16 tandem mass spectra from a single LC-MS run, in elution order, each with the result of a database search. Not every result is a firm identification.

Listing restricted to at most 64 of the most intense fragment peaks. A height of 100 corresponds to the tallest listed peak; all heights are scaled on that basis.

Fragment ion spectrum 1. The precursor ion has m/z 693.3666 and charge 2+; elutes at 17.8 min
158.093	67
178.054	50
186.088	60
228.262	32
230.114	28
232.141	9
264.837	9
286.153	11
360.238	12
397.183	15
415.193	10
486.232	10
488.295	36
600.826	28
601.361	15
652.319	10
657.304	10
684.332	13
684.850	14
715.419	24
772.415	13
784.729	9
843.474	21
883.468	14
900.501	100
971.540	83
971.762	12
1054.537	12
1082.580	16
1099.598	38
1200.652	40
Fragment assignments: y3 (360.24); y5 (488.30); y7 (715.42); y8 (843.47); y9 (900.50); y10 (971.54); y11 (1099.60); y12 (1200.65); y12^2+ (600.83); b2 (186.09); b4 (415.19); b5 (486.23); y9-17 (883.47); y11-17 (1082.58); b4-18 (397.18); a2 (158.09); prec-17^2+ (684.85); TQ internal (230.11)
Leading candidate: (cam)-GATQAGQNIGAGRK
How sure: favoured, 70%

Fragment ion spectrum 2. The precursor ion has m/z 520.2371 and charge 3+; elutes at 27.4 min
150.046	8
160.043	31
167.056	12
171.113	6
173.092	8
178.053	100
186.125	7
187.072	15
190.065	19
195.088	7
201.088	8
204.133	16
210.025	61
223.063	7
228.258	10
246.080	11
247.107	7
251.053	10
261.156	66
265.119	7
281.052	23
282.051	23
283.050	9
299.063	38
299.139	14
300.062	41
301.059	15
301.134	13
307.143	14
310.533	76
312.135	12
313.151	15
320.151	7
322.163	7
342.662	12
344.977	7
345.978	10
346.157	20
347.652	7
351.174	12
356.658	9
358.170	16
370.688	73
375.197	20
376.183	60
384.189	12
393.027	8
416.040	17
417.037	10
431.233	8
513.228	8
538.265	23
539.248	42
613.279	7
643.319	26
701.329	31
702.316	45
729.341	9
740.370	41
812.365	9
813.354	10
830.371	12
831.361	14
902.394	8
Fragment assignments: y2 (204.13); y3 (261.16); y4 (375.20); y5 (538.27); y6 (701.33); y7 (830.37); b2 (346.16); b6 (729.34); y2-18 (186.13); y4-17 (358.17); y7-18 (812.37); y7-17 (813.35); b6-17^2+ (356.66); a1 (190.07)
Leading candidate: (cam)-C(cam)KPTNAEYYNGGK
How sure: favoured, 65%
Other possibilities: C(cam)K(cam)PTNAEYYNGGK, outside chance, 5%

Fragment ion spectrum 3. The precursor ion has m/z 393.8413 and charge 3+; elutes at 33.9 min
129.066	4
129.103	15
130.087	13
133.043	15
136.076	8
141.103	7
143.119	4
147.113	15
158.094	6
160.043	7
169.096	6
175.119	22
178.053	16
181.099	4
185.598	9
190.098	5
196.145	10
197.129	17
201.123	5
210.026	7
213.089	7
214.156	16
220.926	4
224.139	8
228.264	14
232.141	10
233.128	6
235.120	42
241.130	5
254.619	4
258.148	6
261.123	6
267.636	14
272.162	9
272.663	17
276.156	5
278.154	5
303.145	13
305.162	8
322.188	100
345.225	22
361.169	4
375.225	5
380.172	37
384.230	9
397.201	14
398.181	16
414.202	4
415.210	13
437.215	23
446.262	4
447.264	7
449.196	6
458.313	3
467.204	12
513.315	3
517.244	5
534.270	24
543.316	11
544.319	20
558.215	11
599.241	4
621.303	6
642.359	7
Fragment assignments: y1 (175.12); y2 (322.19); y3 (437.22); y4 (534.27); y4^2+ (267.64); y5 (621.30); b2 (235.12); b3 (398.18); b4 (558.22); y1-17 (158.09); y2-17 (305.16); y4-17 (517.24); b3-18 (380.17); PD internal (213.09); PY-28 internal (233.13); PY internal (261.12); immonium C(cam) (133.04); immonium Y (136.08)
Leading candidate: HPYC(cam)SPDFR with an M+1 precursor
How sure: secure, 99%
Calculated monoisotopic mass: 1177.4975 Da
Stretches of unproven order: H1-P2

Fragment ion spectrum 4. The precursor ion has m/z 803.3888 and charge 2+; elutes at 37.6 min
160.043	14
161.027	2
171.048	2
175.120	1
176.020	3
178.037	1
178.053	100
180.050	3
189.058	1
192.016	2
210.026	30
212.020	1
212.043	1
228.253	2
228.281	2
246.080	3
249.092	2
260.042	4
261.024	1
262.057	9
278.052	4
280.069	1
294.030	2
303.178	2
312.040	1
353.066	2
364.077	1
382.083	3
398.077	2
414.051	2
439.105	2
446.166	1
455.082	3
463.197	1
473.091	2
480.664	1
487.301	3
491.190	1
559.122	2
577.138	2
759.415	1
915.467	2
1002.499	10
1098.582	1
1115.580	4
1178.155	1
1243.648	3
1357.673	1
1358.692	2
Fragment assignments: y1 (175.12); y2 (303.18); y4 (487.30); y8 (915.47); y9 (1002.50); y10 (1115.58); y12 (1243.65); y13 (1357.67); b2 (249.09); b5 (491.19); a5 (463.20)
Leading candidate: M(ox)TNGAISNNAEAIQR
How sure: probable, 90%
Calculated monoisotopic mass: 1604.7577 Da
Error: +3.3 ppm
Stretches of unproven order: M1-T2, G4-A5, N8-E11, A12-I13

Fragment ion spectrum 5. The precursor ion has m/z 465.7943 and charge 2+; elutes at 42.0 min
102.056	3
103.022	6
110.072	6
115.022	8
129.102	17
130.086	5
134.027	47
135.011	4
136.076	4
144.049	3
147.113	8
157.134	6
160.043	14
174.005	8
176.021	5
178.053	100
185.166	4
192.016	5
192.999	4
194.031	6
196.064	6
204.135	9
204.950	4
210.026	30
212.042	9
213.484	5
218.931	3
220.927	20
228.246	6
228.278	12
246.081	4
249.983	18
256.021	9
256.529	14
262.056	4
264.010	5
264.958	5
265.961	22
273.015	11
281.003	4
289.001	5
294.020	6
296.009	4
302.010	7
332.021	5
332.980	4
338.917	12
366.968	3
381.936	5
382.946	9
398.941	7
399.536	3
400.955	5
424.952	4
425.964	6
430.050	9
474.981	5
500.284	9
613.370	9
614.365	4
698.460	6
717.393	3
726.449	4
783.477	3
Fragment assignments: y1 (147.11); y2 (204.14); b4 (500.28); b5 (613.37); b6 (726.45); b7 (783.48); y1-18 (129.10); y1-17 (130.09); a6 (698.46); immonium E (102.06)
Leading candidate: RITEILGK with an M+1 precursor
How sure: uncertain, 60%

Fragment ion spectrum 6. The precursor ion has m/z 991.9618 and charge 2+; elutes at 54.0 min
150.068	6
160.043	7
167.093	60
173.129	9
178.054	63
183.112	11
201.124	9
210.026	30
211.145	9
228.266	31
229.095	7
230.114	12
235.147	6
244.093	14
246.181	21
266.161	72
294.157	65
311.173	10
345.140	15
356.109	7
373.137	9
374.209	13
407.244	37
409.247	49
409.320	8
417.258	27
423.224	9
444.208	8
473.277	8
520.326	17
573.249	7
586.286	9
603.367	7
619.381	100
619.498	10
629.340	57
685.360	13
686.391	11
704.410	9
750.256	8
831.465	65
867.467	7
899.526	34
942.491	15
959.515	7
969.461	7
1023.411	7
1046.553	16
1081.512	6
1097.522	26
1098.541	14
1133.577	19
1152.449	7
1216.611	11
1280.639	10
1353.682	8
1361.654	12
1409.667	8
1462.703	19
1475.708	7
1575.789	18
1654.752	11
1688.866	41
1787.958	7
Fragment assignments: y2 (246.18); y3 (409.25); y5 (619.38); y7 (831.47); y8 (959.52); y9 (1046.55); y10 (1133.58); y11 (1280.64); y12 (1409.67); b2 (201.12); b4 (444.21); b5 (573.25); b9 (1023.41); y8-17 (942.49); b2-18 (183.11); b3-18 (311.17); a2 (173.13); TQD internal (345.14); QDE internal (373.14); PIY internal (374.21); PDPI internal (423.22); PIYV internal (473.28); PDPIY internal (586.29); PDPIYV internal (685.36)
Leading candidate: VTQDEEM(ox)SSQPDPIYVK with an M+1 precursor
How sure: secure, 99%
Calculated monoisotopic mass: 1980.8986 Da
Stretches of unproven order: V1-T2, Q3-D4, P11-D12, P13-I14, V16-K17

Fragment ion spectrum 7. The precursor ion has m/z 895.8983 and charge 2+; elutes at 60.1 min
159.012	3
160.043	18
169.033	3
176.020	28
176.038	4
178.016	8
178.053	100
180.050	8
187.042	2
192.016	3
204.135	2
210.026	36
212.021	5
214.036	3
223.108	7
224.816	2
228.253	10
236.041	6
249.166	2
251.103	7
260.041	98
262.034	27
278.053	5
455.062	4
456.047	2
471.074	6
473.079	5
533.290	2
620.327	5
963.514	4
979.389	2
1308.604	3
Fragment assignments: y2 (204.14); y5 (533.29); y6 (620.33); y9 (963.51); y12 (1308.60); b2 (251.10); a2 (223.11)
Leading candidate: SYAC(cam)SEETEISLTDGK with an M+1 precursor
How sure: probable, 85%
Calculated monoisotopic mass: 1788.7724 Da
Stretches of unproven order: S1-Y2, A3-C4, S5-E7, T8-I10, L12-D14, G15-K16

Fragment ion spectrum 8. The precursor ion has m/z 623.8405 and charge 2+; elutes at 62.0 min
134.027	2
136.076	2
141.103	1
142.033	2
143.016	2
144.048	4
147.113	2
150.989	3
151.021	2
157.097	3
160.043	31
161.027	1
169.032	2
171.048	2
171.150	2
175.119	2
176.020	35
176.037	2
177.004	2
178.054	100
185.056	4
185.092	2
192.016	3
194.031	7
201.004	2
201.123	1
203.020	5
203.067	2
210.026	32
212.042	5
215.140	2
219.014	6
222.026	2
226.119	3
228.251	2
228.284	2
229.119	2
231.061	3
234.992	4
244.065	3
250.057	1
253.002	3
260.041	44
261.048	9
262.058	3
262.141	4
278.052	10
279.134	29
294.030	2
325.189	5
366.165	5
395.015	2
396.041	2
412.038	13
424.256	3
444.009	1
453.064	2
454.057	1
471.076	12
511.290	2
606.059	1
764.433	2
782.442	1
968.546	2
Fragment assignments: y2 (279.13); y3 (366.17); b7 (782.44); b9 (968.55); b7-18 (764.43); immonium Y (136.08)
Leading candidate: ESLKPQVVSPY
How sure: outside chance, 25%

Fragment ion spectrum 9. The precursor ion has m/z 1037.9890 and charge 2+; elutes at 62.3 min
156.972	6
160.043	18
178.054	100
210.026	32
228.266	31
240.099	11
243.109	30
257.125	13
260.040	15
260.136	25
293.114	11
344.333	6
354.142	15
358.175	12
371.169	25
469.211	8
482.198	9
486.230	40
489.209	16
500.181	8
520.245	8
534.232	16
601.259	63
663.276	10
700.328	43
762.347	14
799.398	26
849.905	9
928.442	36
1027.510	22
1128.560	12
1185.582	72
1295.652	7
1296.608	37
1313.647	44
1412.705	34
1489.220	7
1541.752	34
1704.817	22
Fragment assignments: y4 (358.18); y5 (486.23); y6 (601.26); y7 (700.33); y8 (799.40); y9 (928.44); y10 (1027.51); y11 (1128.56); y12 (1185.58); y13 (1313.65); y14 (1412.71); y15 (1541.75); y16 (1704.82); b3 (243.11); b4 (371.17); b5 (534.23); b6 (663.28); b7 (762.35); y5-17 (469.21); y13-17 (1296.61); b4-17 (354.14); QQ internal (257.13); YE internal (293.11); QYEV internal (520.25)
Leading candidate: GGQQYEVQGTVEVVDQD(-h2o)GGK
How sure: probable, 85%
Calculated monoisotopic mass: 2073.9603 Da
Error: +1.5 ppm
Stretches of unproven order: G1-Q3, D17-K20

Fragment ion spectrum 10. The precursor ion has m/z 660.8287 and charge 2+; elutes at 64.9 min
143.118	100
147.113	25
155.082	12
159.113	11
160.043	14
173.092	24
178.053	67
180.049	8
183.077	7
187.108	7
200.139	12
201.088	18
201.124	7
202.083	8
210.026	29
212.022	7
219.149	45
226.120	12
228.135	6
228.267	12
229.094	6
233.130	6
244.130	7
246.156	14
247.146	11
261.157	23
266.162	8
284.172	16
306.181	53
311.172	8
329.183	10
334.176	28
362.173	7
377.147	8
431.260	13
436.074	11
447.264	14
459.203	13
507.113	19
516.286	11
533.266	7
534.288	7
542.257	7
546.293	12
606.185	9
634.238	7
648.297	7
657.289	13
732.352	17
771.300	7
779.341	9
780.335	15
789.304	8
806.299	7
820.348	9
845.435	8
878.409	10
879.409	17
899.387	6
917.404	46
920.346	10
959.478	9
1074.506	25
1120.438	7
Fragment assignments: y1 (147.11); y2 (261.16); y4 (431.26); y5 (546.29); y6 (732.35); y7 (845.44); y8 (959.48); y9 (1074.51); b2 (247.15); b3 (362.17); y2-17 (244.13); a2 (219.15); a3 (334.18); FDN internal (377.15)
Leading candidate: VFDNLE(cam)DGINK
How sure: favoured, 70%

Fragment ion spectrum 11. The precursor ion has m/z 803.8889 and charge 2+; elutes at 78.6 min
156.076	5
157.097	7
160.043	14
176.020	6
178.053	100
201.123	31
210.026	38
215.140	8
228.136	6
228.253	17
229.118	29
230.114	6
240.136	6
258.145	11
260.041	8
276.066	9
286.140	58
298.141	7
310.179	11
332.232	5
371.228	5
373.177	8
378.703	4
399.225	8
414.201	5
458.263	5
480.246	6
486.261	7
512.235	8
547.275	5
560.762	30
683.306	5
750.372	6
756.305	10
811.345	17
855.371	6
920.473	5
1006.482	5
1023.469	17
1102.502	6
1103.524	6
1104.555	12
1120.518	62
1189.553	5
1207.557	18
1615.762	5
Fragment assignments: y2 (310.18); y6 (756.31); y7 (855.37); y9 (1023.47); y9^2+ (512.24); y10 (1120.52); y10^2+ (560.76); y11 (1207.56); b2 (229.12); b3 (286.14); b4 (399.23); b5 (486.26); y10-18 (1102.50); y11-18 (1189.55); a2 (201.12); a3 (258.15); a4 (371.23); a5 (458.26); PPAVD internal (480.25)
Leading candidate: DLGLSPPAVDSEDYK with an M+1 precursor
How sure: secure, 99%
Calculated monoisotopic mass: 1604.7570 Da
Stretches of unproven order: D1-L2, P7-A8, D10-D13, Y14-K15

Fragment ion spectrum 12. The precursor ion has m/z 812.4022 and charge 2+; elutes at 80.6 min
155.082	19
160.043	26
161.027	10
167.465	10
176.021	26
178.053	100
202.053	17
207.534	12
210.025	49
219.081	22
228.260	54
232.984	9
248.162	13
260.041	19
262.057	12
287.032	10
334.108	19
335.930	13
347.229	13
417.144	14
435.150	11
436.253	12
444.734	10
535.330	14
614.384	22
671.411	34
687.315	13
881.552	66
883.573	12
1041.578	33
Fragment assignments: y2 (248.16); y3 (347.23); y6 (614.38); y7 (671.41); y9 (881.55); y10 (1041.58); b2 (219.08); b3 (334.11); b4 (435.15); b2-64 (155.08); b4-18 (417.14); PLGPA internal (436.25)
Leading candidate: AM(ox)DTFC(cam)PLGPAVVTK with an M+1 precursor
How sure: secure, 99%
Calculated monoisotopic mass: 1621.7844 Da
Stretches of unproven order: A1-M2, P7-L8, P10-V12, T14-K15

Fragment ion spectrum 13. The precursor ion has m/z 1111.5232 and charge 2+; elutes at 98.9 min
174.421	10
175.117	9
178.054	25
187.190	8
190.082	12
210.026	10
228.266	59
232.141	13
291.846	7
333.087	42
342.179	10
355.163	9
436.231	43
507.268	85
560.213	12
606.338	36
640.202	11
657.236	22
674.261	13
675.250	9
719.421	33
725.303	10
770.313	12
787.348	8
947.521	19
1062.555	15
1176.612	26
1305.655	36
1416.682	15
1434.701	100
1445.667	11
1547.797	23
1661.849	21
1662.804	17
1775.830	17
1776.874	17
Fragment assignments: y1 (175.12); y2 (232.14); y4 (436.23); y5 (507.27); y6 (606.34); y7 (719.42); y9 (947.52); y10 (1062.56); y11 (1176.61); y12 (1305.66); y13 (1434.70); y14 (1547.80); y16 (1775.83); b3 (333.09); b5 (560.21); b6 (674.26); b7 (787.35); y13-18 (1416.68); b6-17 (657.24); b7-17 (770.31); LNN internal (342.18)
Leading candidate: DGC(cam)LNNIEENDEVLVAGFGR with an M+1 precursor
How sure: probable, 90%
Calculated monoisotopic mass: 2220.0117 Da
Stretches of unproven order: D1-C3, E12-V13, G17-F18

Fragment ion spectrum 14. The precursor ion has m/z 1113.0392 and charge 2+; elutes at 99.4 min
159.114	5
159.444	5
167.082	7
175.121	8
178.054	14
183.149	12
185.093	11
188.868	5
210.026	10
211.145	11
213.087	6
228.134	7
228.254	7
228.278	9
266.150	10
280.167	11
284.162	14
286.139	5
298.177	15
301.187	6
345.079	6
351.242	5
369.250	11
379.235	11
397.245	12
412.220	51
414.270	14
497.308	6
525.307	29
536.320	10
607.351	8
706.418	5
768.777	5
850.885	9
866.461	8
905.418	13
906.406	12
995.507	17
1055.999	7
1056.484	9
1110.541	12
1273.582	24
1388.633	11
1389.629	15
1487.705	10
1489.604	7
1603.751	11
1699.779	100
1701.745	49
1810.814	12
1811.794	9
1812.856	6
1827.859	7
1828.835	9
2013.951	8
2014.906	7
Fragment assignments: y1 (175.12); y4 (536.32); y5 (607.35); y6 (706.42); y7 (866.46); y8 (995.51); y9 (1110.54); y10 (1273.58); y11 (1388.63); y12 (1487.71); y14 (1699.78); y15 (1827.86); y17 (2013.95); y18^2+ (1056.00); b2 (211.15); b3 (298.18); b4 (397.25); b5 (525.31); y15-17 (1810.81); y15-18^2+ (905.42); b3-18 (280.17); b4-18 (379.24); a2 (183.15); a4 (369.25); a5 (497.31); PS-18 internal (167.08); PS internal (185.09); PD internal (213.09); VQ internal (228.13); PSV-18 internal (266.15); PSV internal (284.16); PSVQ internal (412.22); y11 M+1 (1389.63)
Leading candidate: IPSVQPDVDYDEC(cam)VAFLTR with an M+1 precursor
How sure: secure, 99%
Calculated monoisotopic mass: 2223.0518 Da
Stretches of unproven order: P6-D7, F16-T18

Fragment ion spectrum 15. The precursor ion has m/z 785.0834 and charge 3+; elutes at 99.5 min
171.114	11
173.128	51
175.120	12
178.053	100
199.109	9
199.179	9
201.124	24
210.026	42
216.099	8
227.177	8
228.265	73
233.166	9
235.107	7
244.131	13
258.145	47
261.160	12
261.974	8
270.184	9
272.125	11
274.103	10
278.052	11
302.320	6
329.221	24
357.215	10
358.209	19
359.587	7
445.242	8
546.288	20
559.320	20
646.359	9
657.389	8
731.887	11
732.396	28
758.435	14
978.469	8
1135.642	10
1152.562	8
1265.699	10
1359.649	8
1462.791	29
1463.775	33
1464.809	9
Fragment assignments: y2 (261.16); y3 (358.21); y4 (445.24); y5 (546.29); y7 (758.44); y10 (1135.64); y13 (1462.79); y13^2+ (731.89); b2 (201.12); b3 (258.15); b4 (357.22); y2-17 (244.13); y10-18^2+ (559.32); a2 (173.13); a4 (329.22); LGV internal (270.18); SAD internal (274.10)
Leading candidate: SLGVLFSADPTETYLLVTSPNK with an M+1 precursor
How sure: probable, 90%
Calculated monoisotopic mass: 2351.2260 Da
Stretches of unproven order: S1-L2, L5-D9, P10-E12, T13-L15, L16-V17, N21-K22

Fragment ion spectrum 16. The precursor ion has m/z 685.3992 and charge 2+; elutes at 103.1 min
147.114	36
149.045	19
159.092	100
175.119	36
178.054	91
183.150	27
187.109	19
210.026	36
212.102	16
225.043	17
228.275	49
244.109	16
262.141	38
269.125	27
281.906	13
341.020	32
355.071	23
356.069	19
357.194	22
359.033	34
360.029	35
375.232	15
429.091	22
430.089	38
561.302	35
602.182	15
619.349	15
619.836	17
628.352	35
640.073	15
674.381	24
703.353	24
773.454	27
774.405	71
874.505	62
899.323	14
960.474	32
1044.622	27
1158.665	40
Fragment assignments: y1 (175.12); y5 (561.30); y6 (674.38); y7 (773.45); y8 (874.51); y10 (1044.62); y11 (1158.67); y12^2+ (628.35); y12-18^2+ (619.35); y12-17^2+ (619.84); a2 (183.15); PNG internal (269.13)
Leading candidate: LPNGLTVLSALDR with an M+1 precursor
How sure: secure, 99%
Calculated monoisotopic mass: 1367.7773 Da
Stretches of unproven order: G4-L5, S9-D12

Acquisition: The sample under study is from Temnothorax nylanderi. Haemolymph in ammonium bicarbonate, reduced (DTT), alkylated (iodoacetamide), LysC/trypsin digested, C18 StageTip; nanoLC 50 cm C18, 90 min gradient, Orbitrap Exploris 480 Top20 DDA with HCD. Protein cleavage by trypsin. Peptide fragmentation: HCD.